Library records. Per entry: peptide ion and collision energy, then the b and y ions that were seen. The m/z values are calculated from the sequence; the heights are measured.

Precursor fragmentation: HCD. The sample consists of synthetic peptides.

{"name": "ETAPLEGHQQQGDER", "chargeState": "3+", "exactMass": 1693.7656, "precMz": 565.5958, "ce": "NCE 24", "peaks": [[231.098, 5.5, "b2"], [302.135, 2.7, "b3"], [304.162, 12.3, "y2"], [430.696, 1.4, "y7²⁺"], [476.210, 4.1, "y4"], [499.226, 2.7, "y8²⁺"], [527.737, 31.5, "y9²⁺"], [546.259, 4.1, "b10²⁺"], [592.258, 27.4, "y10²⁺"], [604.269, 2.7, "y5"], [648.800, 17.8, "y11²⁺"], [697.326, 100.0, "y12²⁺"], [698.336, 13.7, "b7"], [732.845, 30.1, "y13²⁺"], [783.369, 2.7, "y14²⁺"], [860.386, 2.7, "y7"]]}

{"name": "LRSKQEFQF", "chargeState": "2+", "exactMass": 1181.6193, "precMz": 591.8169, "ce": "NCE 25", "peaks": [[166.086, 7.0, "y1"], [270.192, 10.0, "b2"], [294.145, 28.0, "y2"], [307.193, 2.0, "b5²⁺"], [371.714, 2.0, "b6²⁺"], [441.213, 6.0, "y3"], [445.248, 18.0, "b7²⁺"], [485.319, 9.0, "b4"], [509.277, 100.0, "b8²⁺"], [535.275, 2.0, "y8²⁺"], [613.378, 16.0, "b5"], [742.421, 29.0, "b6"], [889.489, 59.0, "b7"], [913.441, 8.0, "y7"], [1017.548, 4.0, "b8"]]}

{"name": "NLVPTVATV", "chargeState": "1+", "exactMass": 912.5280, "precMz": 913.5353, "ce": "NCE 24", "peaks": [[228.134, 3.0, "b2"], [327.203, 11.0, "b3"], [525.303, 3.0, "b5"], [587.340, 100.0, "y6"], [624.372, 14.0, "b6"], [686.408, 6.0, "y7"], [695.409, 13.0, "b7"], [796.456, 7.0, "b8"]]}

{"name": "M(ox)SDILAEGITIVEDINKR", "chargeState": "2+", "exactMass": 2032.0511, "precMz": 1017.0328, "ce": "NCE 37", "peaks": [[175.119, 22.0, "y1"], [235.075, 87.0, "b2"], [350.102, 91.0, "b3"], [463.186, 38.0, "b4"], [530.341, 57.0, "y4"], [576.270, 14.0, "b5"], [645.368, 22.0, "y5"], [774.410, 19.0, "y6"], [873.479, 57.0, "y7"], [986.563, 20.0, "y8"], [1087.611, 78.0, "y9"], [1200.695, 16.0, "y10"], [1257.716, 98.0, "y11"], [1386.759, 67.0, "y12"], [1457.796, 100.0, "y13"], [1570.880, 40.0, "y14"]]}

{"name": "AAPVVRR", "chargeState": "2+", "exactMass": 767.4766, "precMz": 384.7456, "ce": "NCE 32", "peaks": [[143.081, 8.0, "b2"], [175.119, 31.0, "y1"], [240.134, 2.0, "b3"], [265.182, 1.0, "y4²⁺"], [313.708, 100.0, "y5²⁺"], [331.220, 2.0, "y2"], [349.227, 20.0, "y6²⁺"], [430.288, 6.0, "y3"], [529.357, 7.0, "y4"], [594.372, 3.0, "b6"], [626.410, 15.0, "y5"]]}

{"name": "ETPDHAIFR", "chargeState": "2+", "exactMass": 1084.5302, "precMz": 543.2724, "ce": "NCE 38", "peaks": [[175.119, 34.0, "y1"], [231.098, 5.0, "b2"], [322.187, 94.0, "y2"], [379.701, 25.0, "y6²⁺"], [428.227, 50.0, "y7²⁺"], [435.271, 36.0, "y3"], [478.751, 6.0, "y8²⁺"], [506.309, 83.0, "y4"], [643.367, 100.0, "y5"], [758.394, 46.0, "y6"], [855.447, 72.0, "y7"]]}

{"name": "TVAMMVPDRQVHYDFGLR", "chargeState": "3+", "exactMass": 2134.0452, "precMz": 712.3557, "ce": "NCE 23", "peaks": [[201.123, 30.8, "b2"], [272.160, 15.4, "b3"], [703.352, 30.8, "y11²⁺"], [751.879, 46.1, "y12²⁺"], [770.383, 7.7, "y6"], [801.413, 23.1, "y13²⁺"], [866.933, 38.5, "y14²⁺"], [932.453, 30.8, "y15²⁺"], [967.972, 100.0, "y16²⁺"]]}

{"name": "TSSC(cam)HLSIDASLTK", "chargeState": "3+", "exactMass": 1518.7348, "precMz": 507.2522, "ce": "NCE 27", "peaks": [[147.113, 5.0, "y1"], [189.087, 25.0, "b2"], [248.160, 9.0, "y2"], [287.108, 2.0, "b5²⁺"], [343.650, 2.0, "b6²⁺"], [361.245, 3.0, "y3"], [374.216, 2.0, "y7²⁺"], [387.166, 3.0, "b7²⁺"], [448.277, 7.0, "y4"], [474.274, 1.0, "y9²⁺"], [519.314, 15.0, "y5"], [542.803, 22.0, "y10²⁺"], [573.209, 7.0, "b5"], [622.819, 13.0, "y11²⁺"], [634.341, 30.0, "y6"], [666.335, 100.0, "y12²⁺"], [686.293, 2.0, "b6"], [709.851, 81.0, "y13²⁺"], [747.425, 12.0, "y7"], [773.325, 6.0, "b7"], [834.457, 28.0, "y8"], [947.541, 10.0, "y9"], [1084.600, 4.0, "y10"]]}

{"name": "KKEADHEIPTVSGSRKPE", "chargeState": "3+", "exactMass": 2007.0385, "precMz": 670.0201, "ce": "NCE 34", "peaks": [[129.102, 43.0, "b2²⁺"], [148.060, 5.0, "y1"], [187.108, 1.0, "y3²⁺"], [245.113, 17.0, "y2"], [257.197, 5.0, "b2"], [337.185, 1.0, "y6²⁺"], [355.185, 13.0, "b6²⁺"], [373.208, 3.0, "y3"], [380.701, 11.0, "y7²⁺"], [386.240, 3.0, "b3"], [419.706, 80.0, "b7²⁺"], [430.235, 9.0, "y8²⁺"], [457.277, 2.0, "b4"], [476.248, 47.0, "b8²⁺"], [480.759, 10.0, "y9²⁺"], [524.775, 7.0, "b9²⁺"], [529.285, 84.0, "y10²⁺"], [572.304, 8.0, "b5"], [575.299, 6.0, "b10²⁺"], [585.828, 5.0, "y11²⁺"], [616.341, 8.0, "y5"], [624.833, 4.0, "b11²⁺"], [668.349, 2.0, "b12²⁺"], [673.363, 27.0, "y6"], [709.363, 11.0, "b6"], [718.878, 5.0, "y13²⁺"], [760.395, 86.0, "y7"], [776.392, 2.0, "y14²⁺"], [811.910, 3.0, "y15²⁺"], [818.426, 4.0, "b15²⁺"], [838.405, 31.0, "b7"], [859.463, 39.0, "y8"], [876.432, 6.0, "y16²⁺"], [882.474, 3.0, "b16²⁺"], [940.479, 7.0, "y17²⁺"], [951.489, 47.0, "b8"], [960.511, 29.0, "y9"], [1057.564, 100.0, "y10"], [1170.648, 5.0, "y11"]]}

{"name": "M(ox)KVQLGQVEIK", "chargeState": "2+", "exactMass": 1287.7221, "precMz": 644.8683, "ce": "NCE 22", "peaks": [[260.197, 66.7, "y2"], [276.138, 66.7, "b2"], [375.206, 66.7, "b3"], [616.349, 33.3, "b5"], [673.388, 66.7, "y6"], [914.531, 66.7, "y8"], [1013.599, 100.0, "y9"], [1029.540, 33.3, "b9"]]}